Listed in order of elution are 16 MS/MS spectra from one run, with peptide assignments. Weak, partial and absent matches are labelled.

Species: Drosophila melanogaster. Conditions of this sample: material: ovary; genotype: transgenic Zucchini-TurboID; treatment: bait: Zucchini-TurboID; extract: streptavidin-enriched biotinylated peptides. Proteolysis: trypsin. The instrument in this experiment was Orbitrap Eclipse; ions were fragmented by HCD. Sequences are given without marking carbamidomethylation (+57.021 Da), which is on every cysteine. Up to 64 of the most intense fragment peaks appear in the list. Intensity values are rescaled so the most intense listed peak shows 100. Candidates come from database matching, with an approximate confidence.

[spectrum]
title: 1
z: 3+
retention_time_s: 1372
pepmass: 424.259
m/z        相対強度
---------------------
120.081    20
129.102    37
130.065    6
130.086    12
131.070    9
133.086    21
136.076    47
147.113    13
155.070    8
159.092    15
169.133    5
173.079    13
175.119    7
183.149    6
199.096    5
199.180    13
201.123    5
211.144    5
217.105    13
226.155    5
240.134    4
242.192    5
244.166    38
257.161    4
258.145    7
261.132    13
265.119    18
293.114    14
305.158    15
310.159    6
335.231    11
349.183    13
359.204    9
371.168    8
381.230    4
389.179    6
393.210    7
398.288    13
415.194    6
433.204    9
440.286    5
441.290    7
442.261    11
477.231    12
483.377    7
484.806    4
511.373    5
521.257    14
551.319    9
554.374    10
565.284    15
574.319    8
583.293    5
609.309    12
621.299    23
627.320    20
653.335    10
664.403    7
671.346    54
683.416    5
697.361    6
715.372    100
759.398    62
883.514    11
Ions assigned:
  147.11 y1+ +K
  574.32 y5+
  398.29 b3+ +RLK
  511.37 b4+ +I
  883.51 b7+ +WAD
  442.26 b7++
  129.10 y1-H2O+
  130.09 y1-NH3+
  257.16 y2-H2O+
  258.15 y2-NH3+
  483.38 a4+
  159.09 W immonium
ID: RLKIWADIQK
Chance of being right: 0.90
Formula: C59H99N17O14
Cleavages seen: 5 of 9
Neutral mass: 1269.755 Da

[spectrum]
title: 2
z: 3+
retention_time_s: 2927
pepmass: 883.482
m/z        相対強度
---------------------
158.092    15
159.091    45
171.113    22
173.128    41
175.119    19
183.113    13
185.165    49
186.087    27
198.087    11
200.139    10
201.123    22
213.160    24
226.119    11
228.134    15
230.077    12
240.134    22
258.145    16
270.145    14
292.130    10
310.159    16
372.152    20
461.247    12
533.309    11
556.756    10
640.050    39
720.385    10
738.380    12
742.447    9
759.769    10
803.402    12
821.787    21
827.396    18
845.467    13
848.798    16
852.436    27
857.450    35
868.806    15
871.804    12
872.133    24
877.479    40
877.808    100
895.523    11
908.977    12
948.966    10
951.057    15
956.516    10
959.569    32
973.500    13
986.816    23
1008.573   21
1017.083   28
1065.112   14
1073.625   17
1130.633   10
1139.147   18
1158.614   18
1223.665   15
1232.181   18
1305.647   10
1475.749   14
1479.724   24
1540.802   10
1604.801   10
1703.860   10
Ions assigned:
  175.12 y1+ +R
  895.52 y15++
  959.57 y16++ +K
  1017.08 y17++ +D
  1073.63 y18++ +I
  1139.15 y19++ +M
  1232.18 y21++ +GE
  821.79 y21+++
  845.47 y22+++ +A
  186.09 b2+ +NA
  372.15 b4+ +GE
  951.06 y16-NH3++
  1008.57 y17-NH3++
  1065.11 y18-NH3++
  1130.63 y19-NH3++
  1223.67 y21-NH3++
  158.09 a2+
  877.48 precursor-H2O+++
  877.81 precursor-NH3+++
ID: NAGEMIDKLTLTFNRTRQAVITR
Chance of being right: 0.90
Formula: C113H194N36O35S
Cleavages seen: 8 of 22
Protein match: ATP synthase subunit gamma, mitochondrial (ATPsyngamma, O01666)
Neutral mass: 2647.424 Da

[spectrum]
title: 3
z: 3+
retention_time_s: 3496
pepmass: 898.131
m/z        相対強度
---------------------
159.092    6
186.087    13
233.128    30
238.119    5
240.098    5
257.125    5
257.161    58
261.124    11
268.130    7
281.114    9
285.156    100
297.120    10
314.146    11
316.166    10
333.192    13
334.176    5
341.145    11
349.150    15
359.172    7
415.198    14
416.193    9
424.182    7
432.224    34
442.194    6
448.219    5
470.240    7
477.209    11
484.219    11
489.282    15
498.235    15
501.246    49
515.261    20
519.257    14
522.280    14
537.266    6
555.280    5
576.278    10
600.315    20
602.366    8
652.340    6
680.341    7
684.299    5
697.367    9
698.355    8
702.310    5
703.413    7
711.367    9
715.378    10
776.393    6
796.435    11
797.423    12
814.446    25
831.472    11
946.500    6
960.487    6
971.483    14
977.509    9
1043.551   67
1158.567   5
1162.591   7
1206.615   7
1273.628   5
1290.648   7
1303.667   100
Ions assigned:
  333.19 y2+ +WK
  489.28 y4+ +GV
  602.37 y5+ +I
  703.41 y6+ +T
  831.47 y7+ +Q
  946.50 y8+ +D
  1043.55 y9+ +P
  522.28 y9++
  1206.62 y10+ +Y
  1303.67 y11+ +P
  652.34 y11++
  416.19 b4+
  515.26 b5+ +V
  715.38 b7+ +SI
  814.45 b8+ +V
  977.51 b9+ +Y
  1162.59 b11+ +GQ
  1290.65 b12+ +Q
  316.17 y2-NH3+
  498.24 b5-NH3+
  697.37 b7-H2O+
  698.36 b7-NH3+
  796.44 b8-H2O+
  797.42 b8-NH3+
  960.49 b9-NH3+
  1273.63 b12-NH3+
  186.09 GQ internal
  233.13 PY-CO internal
  257.13 QQ internal
  261.12 PY internal
  314.15 GQQ internal
  341.15 PDQ internal
  349.15 YGQ internal
  359.17 PFN internal
  442.19 PDQT internal
  448.22 FNVS internal
  477.21 YGQQ internal
  555.28 PDQTI internal
  702.31 PYPDQT internal
  159.09 W immonium
ID: GPFNVSIVYGQQVPYPDQTIGVWK
Chance of being right: 0.99
Formula: C127H186N30O35
Cleavages seen: 16 of 23
Protein match: Hsc70Cb, isoform G (Hsp110, M9MSL3)
Neutral mass: 2691.371 Da

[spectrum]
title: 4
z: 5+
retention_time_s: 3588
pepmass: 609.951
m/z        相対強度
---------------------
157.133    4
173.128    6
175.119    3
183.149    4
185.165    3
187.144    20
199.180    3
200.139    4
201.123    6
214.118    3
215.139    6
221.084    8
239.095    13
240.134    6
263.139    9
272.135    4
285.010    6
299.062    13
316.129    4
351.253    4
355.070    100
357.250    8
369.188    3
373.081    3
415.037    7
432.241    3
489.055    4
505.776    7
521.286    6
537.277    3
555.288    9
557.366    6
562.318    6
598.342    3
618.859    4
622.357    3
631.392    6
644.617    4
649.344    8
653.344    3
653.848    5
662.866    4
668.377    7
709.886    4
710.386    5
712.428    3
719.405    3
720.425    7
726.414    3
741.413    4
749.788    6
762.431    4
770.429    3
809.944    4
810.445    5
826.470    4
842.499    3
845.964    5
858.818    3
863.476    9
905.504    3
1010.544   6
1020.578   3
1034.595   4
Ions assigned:
  175.12 y1+ +R
  521.29 y4+ +SKM
  649.34 y5+ +Q
  762.43 y6+ +L
  863.48 y7+ +T
  432.24 y7++
  1010.54 y8+ +F
  505.78 y8++
  562.32 y9++ +L
  618.86 y10++ +L
  826.47 y21+++
  858.82 y22+++ +P
  215.14 b2+ +TI
  905.50 b16++
  187.14 a2+
ID: TIEKPPKFVEKGNLEVLLFTLQSKMR
Chance of being right: 0.90
Formula: C140H233N35O38S
Cleavages seen: 11 of 25
Protein match: Spectrin beta chain (beta-Spec, Q00963)
Neutral mass: 3044.719 Da

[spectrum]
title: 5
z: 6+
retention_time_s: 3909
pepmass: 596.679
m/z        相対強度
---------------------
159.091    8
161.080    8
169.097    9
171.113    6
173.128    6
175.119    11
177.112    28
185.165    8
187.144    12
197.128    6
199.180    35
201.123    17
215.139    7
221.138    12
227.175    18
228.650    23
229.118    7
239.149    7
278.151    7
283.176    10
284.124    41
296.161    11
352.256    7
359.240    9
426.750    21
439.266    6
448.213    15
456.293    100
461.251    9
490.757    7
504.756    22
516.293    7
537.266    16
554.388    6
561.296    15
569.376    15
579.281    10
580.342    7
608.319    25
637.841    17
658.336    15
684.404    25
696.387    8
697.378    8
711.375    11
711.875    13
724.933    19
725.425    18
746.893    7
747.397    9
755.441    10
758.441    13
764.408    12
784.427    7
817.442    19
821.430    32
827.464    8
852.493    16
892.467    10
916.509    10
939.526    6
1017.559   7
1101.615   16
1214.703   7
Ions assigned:
  175.12 y1+ +R
  359.24 y3+ +AI
  456.29 y4+ +P
  228.65 y4++
  569.38 y5+ +I
  684.40 y6+ +D
  755.44 y7+ +A
  852.49 y8+ +P
  426.75 y8++
  227.18 b2+ +LL
  1214.70 b21++
  439.27 y4-NH3+
  199.18 a2+
  278.15 TPP-H2O internal
  284.12 PAD internal
  296.16 TPP internal
  579.28 PPTPAD internal
ID: LLTQARPQLDVFLKYAKVELTPPTPADIPAIR
Chance of being right: 0.90
Formula: C166H272N42O45
Cleavages seen: 9 of 31
Protein match: ATP synthase subunit g (ATPsynG, Q9VKM3)
Neutral mass: 3574.030 Da
Another precursor seems to contribute: GKDDKINYLIGGFAAGGVFGAWK/4 at m/z 596.82, with y4+ 461.25, y5+ 608.32, y7+ 764.41, y8+ 821.43, y9+ 892.47

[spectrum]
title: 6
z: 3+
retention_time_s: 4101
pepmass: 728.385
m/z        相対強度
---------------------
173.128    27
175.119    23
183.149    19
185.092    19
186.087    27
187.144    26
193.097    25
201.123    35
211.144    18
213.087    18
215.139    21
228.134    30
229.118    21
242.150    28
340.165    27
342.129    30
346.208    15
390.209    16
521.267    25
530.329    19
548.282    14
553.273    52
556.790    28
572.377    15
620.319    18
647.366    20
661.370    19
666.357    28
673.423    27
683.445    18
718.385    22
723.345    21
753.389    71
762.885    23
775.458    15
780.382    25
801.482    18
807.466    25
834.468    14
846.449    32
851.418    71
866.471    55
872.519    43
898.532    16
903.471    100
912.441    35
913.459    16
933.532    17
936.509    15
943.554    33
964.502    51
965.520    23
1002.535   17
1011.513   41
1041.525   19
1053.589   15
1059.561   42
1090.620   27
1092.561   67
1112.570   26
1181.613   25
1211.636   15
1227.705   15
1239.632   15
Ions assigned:
  175.12 y1+ +R
  530.33 y4+ +LEL
  661.37 y5+ +M
  846.45 y7+ +GQ
  903.47 y8+ +G
  1002.54 y9+ +V
  1059.56 y10+ +G
  912.44 b8+
  1011.51 b9+ +V
  1181.61 b11+ +LG
  753.39 b15-NH3++
ID: TMCVHLGLVLGVGGQMLELR
Chance of being right: 0.90
Formula: C94H163N27O26S3
Cleavages seen: 9 of 19
Neutral mass: 2182.133 Da

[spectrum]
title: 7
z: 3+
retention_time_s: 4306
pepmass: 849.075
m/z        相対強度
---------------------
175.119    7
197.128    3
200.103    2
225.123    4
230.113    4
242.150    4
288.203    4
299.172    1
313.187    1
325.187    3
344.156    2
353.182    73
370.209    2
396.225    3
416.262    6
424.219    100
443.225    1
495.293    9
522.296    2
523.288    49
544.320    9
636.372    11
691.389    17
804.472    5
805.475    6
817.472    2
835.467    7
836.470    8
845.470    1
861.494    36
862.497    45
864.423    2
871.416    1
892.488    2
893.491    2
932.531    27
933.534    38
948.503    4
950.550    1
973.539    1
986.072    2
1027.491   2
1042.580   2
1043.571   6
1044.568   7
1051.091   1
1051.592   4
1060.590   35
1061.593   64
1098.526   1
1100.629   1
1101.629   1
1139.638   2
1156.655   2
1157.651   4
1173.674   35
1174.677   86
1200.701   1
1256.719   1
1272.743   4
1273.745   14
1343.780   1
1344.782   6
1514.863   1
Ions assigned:
  175.12 y1+ +R
  864.42 y7+
  1027.49 y8+ +Y
  1098.53 y9+ +A
ID: NKASACTLLMEDLAYCLTSEVR
Chance of being right: 0.60
Could also be: another sequence or form (0.40)
Neutral mass: 2544.203 Da

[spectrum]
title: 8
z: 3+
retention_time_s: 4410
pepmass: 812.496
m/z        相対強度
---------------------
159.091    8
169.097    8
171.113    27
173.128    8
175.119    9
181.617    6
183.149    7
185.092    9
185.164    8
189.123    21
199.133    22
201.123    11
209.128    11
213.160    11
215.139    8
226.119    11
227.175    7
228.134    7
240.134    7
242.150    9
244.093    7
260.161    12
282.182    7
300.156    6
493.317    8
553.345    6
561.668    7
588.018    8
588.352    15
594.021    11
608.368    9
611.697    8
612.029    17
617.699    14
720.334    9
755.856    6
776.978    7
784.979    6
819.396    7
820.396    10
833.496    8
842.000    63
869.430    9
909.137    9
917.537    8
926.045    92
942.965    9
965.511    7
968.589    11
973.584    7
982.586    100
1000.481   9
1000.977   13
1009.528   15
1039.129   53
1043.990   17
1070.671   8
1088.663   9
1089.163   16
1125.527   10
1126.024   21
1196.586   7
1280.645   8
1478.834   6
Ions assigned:
  189.12 y2+ +GL
  260.16 y3+ +A
  300.16 b3+ +EAV
  1070.67 b9+
  784.98 b14++
  842.00 b15++ +N
  926.05 b17++ +PA
  982.59 b18++ +I
  1039.13 b19++ +I
  1088.66 b20++ +V
  171.11 y2-H2O+
  242.15 y3-H2O+
  917.54 b17-NH3++
  973.58 b18-H2O++
  169.10 PA internal
  185.16 VL-CO internal
  213.16 VL internal
  227.18 II internal
  228.13 VAG internal
  244.09 EN internal
  282.18 PAI internal
  1089.16 b20++ isotope
ID: EAVLFLRKIKAAVENPAIIVAGL
Chance of being right: 0.90
Formula: C114H195N29O29
Cleavages seen: 9 of 22
Protein match: Dihydrolipoyllysine-residue succinyltransferase component of 2-oxoglutarate dehydrogenase complex, mitochondrial (Dlst, Q9VGQ1)
Neutral mass: 2434.466 Da

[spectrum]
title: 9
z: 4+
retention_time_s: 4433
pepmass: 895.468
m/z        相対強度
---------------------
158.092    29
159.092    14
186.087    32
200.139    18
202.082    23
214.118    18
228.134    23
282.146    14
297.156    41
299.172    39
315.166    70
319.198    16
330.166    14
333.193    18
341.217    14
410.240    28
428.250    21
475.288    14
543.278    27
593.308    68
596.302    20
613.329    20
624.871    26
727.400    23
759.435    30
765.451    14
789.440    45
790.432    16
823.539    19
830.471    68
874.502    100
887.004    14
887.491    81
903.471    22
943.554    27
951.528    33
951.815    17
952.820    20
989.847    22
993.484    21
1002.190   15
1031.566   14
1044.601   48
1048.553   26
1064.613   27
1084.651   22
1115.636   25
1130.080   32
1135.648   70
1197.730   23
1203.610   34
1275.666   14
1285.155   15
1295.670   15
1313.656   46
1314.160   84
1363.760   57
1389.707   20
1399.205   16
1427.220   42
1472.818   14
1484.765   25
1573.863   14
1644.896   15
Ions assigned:
  333.19 y2+ +WK
  593.31 y4+ +PY
  297.16 y4++
  903.47 y7+ +NPV
  1031.57 y8+ +K
  1295.67 y10+ +YT
  1048.55 y18++
  1130.08 y19++ +Y
  1203.61 y20++ +F
  1285.16 y21++ +Y
  1313.66 y22++ +G
  1427.22 y25++ +GGI
  951.82 y25+++
  186.09 b2+ +NA
  299.17 b3+ +L
  613.33 b6+ +SNL
  1389.71 y24-H2O++
  282.15 b3-NH3+
  596.30 b6-NH3+
  1484.77 b28-H2O++
  158.09 a2+
  228.13 LGG internal
  315.17 LSN internal
  341.22 NLL internal
  428.25 LSNL internal
  159.09 W immonium
  1314.16 y22++ isotope
ID: NALSNLLGGIGYFYGSSRVQSVYTKNPVPYWK
Chance of being right: 0.90
Formula: C167H248N42O46
Cleavages seen: 14 of 31
Neutral mass: 3577.843 Da

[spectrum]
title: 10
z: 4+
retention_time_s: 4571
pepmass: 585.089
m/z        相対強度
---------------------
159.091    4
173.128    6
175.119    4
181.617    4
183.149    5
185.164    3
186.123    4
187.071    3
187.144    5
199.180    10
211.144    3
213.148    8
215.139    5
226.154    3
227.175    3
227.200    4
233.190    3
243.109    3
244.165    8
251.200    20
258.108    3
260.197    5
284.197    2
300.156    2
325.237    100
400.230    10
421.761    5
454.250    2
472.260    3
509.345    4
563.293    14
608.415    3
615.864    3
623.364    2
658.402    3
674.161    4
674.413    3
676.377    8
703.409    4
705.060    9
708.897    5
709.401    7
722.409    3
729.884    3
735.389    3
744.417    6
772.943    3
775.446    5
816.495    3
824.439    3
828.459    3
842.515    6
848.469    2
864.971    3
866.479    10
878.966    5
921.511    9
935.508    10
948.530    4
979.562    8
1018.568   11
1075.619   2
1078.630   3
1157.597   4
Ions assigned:
  260.20 y2+ +LK
  703.41 y6+
  816.50 y7+ +I
  1018.57 y9+ +AM
  615.86 y11++ +LV
  708.90 y13++ +GE
  744.42 y14++ +A
  186.12 b2+ +GK
  509.35 b5+ +LPI
  608.42 b6+ +V
  709.40 y13++ isotope
ID: GKLPIVNQAGELVAMIARTDLK
Chance of being right: 0.90
Formula: C103H181N29O30S
Cleavages seen: 10 of 21
Neutral mass: 2336.327 Da
Another precursor seems to contribute: IPMPNLSLIVLYGPAR/3 at m/z 585.34, with y1+ 175.12, b2+ 211.14, y4+ 400.23, y5+ 563.29, y6+ 676.38, y7+ 775.45, b8+ 866.48, b9+ 979.56, b10+ 1078.63

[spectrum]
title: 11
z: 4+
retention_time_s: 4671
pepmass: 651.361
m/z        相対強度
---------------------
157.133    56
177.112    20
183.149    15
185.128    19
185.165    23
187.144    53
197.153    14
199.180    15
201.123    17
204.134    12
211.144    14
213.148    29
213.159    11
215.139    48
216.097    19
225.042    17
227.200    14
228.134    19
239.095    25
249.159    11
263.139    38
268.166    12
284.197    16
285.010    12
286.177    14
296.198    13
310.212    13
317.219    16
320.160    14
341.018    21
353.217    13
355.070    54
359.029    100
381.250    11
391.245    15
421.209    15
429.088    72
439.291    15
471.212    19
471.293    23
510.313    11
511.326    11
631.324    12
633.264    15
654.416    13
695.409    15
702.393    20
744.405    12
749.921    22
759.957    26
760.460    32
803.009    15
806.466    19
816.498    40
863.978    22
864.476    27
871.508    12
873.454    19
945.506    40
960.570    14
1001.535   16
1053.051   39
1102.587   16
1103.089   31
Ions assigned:
  204.13 y2+ +GK
  317.22 y3+ +L
  749.92 y12++
  806.47 y13++ +I
  863.98 y14++ +D
  945.51 y15++ +Y
  1053.05 y17++ +SQ
  1102.59 y18++ +V
  185.13 b2+ +AI
  286.18 b3+ +T
  268.17 b3-H2O+
  381.25 b4-H2O+
  695.41 b7-H2O+
  157.13 a2+
  284.20 LLG internal
  864.48 y14++ isotope
  1103.09 y18++ isotope
ID: AITLVSQYDIELYQRIEHLLGK
Chance of being right: 0.90
Formula: C119H192N30O35
Cleavages seen: 10 of 21
Protein match: ATP-dependent RNA helicase DDX47 (pths, Q9VIF6)
Neutral mass: 2601.415 Da

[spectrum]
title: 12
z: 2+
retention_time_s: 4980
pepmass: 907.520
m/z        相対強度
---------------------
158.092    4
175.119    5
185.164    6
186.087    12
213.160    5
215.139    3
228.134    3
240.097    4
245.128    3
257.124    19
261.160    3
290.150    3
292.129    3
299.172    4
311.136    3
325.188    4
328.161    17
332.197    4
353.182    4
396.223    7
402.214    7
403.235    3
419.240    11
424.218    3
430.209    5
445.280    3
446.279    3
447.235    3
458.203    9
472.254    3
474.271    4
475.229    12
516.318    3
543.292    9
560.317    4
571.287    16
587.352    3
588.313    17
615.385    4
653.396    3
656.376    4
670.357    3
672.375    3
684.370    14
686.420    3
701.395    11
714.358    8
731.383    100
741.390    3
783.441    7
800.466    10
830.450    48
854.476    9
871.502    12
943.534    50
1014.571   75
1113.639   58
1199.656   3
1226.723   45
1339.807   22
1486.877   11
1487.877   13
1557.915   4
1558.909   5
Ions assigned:
  175.12 y1+ +R
  419.24 y3+ +PF
  731.38 y6+ +PSQ
  830.45 y7+ +V
  943.53 y8+ +L
  1014.57 y9+ +A
  1113.64 y10+ +V
  1226.72 y11+ +L
  1339.81 y12+ +L
  1486.88 y13+ +F
  1557.92 y14+ +A
  186.09 b2+ +NA
  257.12 b3+ +A
  328.16 b4+ +A
  475.23 b5+ +F
  588.31 b6+ +L
  701.40 b7+ +L
  800.47 b8+ +V
  871.50 b9+ +A
  402.21 y3-NH3+
  714.36 y6-NH3+
  240.10 b3-NH3+
  311.14 b4-NH3+
  458.20 b5-NH3+
  571.29 b6-NH3+
  684.37 b7-NH3+
  783.44 b8-NH3+
  854.48 b9-NH3+
  158.09 a2+
  447.24 a5+
  560.32 a6+
  185.16 LV-CO internal
  213.16 LV internal
  245.13 PF internal
  261.16 FL internal
  290.15 AAF internal
  332.20 AFL internal
  403.24 AAFL internal
  445.28 AFLL internal
  1487.88 y13+ isotope
  1558.91 y14+ isotope
ID: NAAAFLLVALVPSQPFR
Chance of being right: 0.99
Formula: C86H136N22O21
Cleavages seen: 12 of 16
Protein match: Ubiquitin carboxyl-terminal hydrolase puf (puf, Q9VC56)
Neutral mass: 1813.025 Da

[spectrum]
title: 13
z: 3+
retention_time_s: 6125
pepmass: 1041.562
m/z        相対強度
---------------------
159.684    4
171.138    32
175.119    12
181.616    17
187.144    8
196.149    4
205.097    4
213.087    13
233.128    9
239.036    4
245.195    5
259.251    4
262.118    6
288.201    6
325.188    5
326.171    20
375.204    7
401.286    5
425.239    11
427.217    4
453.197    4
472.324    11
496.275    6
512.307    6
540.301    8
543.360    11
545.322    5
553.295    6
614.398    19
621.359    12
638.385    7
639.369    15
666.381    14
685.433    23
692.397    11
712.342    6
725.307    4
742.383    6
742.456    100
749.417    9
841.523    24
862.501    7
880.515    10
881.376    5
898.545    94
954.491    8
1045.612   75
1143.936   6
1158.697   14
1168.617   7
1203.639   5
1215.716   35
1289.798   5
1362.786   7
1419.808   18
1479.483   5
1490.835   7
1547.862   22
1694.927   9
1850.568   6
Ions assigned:
  175.12 y1+ +R
  288.20 y2+ +L
  401.29 y3+ +I
  472.32 y4+ +A
  543.36 y5+ +A
  614.40 y6+ +A
  685.43 y7+ +A
  742.46 y8+ +G
  841.52 y9+ +V
  898.55 y10+ +G
  1045.61 y11+ +F
  1158.70 y12+ +L
  1215.72 y13+ +G
  1362.79 y14+ +F
  1419.81 y15+ +G
  1490.84 y16+ +A
  1547.86 y17+ +G
  1694.93 y18+ +F
  427.22 b4+
  540.30 b5+ +L
  639.37 b6+ +V
  880.52 b9+ +AGL
  1168.62 b12+ +SSN
  621.36 b6-H2O+
  692.40 b7-H2O+
  749.42 b8-H2O+
  862.50 b9-H2O+
  187.14 a2+
  512.31 a5+
  205.10 FG internal
  213.09 PD internal
  262.12 GFG internal
  326.17 LPD internal
  375.20 GFGL internal
  425.24 PDLV internal
  496.28 PDLVA internal
  553.30 PDLVAG internal
ID: TLPDLVAGLSSNPYFGAGFGLFGVGAAAAILR
Chance of being right: 0.99
Formula: C146H224N36O40
Cleavages seen: 23 of 31
Neutral mass: 3121.664 Da

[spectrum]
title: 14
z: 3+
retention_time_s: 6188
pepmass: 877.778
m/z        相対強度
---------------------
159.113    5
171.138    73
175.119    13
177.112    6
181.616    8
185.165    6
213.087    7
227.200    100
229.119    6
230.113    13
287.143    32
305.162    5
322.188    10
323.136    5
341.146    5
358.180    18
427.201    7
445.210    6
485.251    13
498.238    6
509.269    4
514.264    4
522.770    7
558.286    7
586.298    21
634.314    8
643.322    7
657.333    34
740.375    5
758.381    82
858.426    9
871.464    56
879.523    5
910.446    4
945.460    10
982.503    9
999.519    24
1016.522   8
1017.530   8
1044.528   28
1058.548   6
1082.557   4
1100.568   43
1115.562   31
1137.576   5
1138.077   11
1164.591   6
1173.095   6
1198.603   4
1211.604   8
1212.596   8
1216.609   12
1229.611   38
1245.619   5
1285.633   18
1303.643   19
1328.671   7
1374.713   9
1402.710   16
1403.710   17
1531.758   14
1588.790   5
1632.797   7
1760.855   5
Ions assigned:
  175.12 y1+ +R
  322.19 y2+ +F
  485.25 y3+ +Y
  586.30 y4+ +T
  657.33 y5+ +A
  758.38 y6+ +T
  871.46 y7+ +L
  999.52 y8+ +Q
  1100.57 y9+ +T
  1229.61 y10+ +E
  1328.67 y11+ +V
  1058.55 y18++
  1137.58 y20++ +SA
  1173.10 y21++ +A
  287.14 b2+ +(+42.01)-ML
  358.18 b3+ +A
  445.21 b4+ +S
  858.43 b7+ +AWR
  945.46 b8+ +S
  1044.53 b9+ +V
  522.77 b9++
  1115.56 b10+ +A
  558.29 b10++
  1216.61 b11+ +T
  1303.64 b12+ +S
  1402.71 b13+ +V
  1531.76 b14+ +E
  1632.80 b15+ +T
  1760.86 b16+ +Q
  305.16 y2-NH3+
  740.38 y6-H2O+
  982.50 y8-NH3+
  1082.56 y9-H2O+
  1211.60 y10-H2O+
  1212.60 y10-NH3+
  1164.59 y21-NH3++
  427.20 b4-H2O+
  498.24 b5-H2O+
  1198.60 b11-H2O+
  1285.63 b12-H2O+
  643.32 b12-H2O++
  1374.71 a13+
  229.12 VE internal
  230.11 TQ internal
  1138.08 y20++ isotope
  1403.71 b13+ isotope
ID: (+42.01)-MLASAWRSVATSVETQLTATYFR
Chance of being right: 0.99
Formula: C117H183N31O36S
Cleavages seen: 20 of 22
Neutral mass: 2630.312 Da

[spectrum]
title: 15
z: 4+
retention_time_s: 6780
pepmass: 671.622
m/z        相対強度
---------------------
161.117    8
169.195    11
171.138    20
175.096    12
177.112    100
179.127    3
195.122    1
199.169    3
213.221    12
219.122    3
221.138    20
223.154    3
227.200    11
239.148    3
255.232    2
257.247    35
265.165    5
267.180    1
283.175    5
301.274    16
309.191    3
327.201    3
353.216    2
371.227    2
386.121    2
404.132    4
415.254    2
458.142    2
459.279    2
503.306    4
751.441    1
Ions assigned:
  751.44 y15++
ID: GLAEQDIEQVVAFIDAALKVGVQAAK
Chance of being right: 0.60
Could also be: another sequence or form (0.40)
Neutral mass: 2682.459 Da

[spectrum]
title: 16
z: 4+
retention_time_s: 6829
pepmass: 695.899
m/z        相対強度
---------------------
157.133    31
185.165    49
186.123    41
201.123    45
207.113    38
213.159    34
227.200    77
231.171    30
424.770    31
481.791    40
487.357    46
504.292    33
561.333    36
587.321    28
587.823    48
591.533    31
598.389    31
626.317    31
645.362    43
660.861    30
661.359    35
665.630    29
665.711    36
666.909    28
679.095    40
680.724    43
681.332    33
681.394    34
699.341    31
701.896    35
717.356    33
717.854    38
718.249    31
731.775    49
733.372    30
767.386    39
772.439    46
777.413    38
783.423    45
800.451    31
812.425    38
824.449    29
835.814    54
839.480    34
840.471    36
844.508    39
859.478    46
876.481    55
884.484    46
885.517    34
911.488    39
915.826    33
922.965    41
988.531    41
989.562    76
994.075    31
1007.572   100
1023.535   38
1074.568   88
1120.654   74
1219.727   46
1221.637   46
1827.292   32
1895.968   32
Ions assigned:
  231.17 y2+ +VL
  487.36 y4+ +KK
  844.51 y7+ +DEI
  1007.57 y8+ +Y
  504.29 y8++
  1120.65 y9+ +L
  1219.73 y10+ +V
  666.91 y11++ +L
  835.81 y23+++
  859.48 b8+
  1074.57 b11+ +GTG
  213.16 y2-H2O+
  989.56 y8-H2O+
ID: GAFSNILRGTGGAFVLVLYDEIKKVL
Chance of being right: 0.90
Formula: C130H210N32O35
Cleavages seen: 10 of 25
Protein match: ADP,ATP carrier protein (sesB, Q26365)
Neutral mass: 2779.567 Da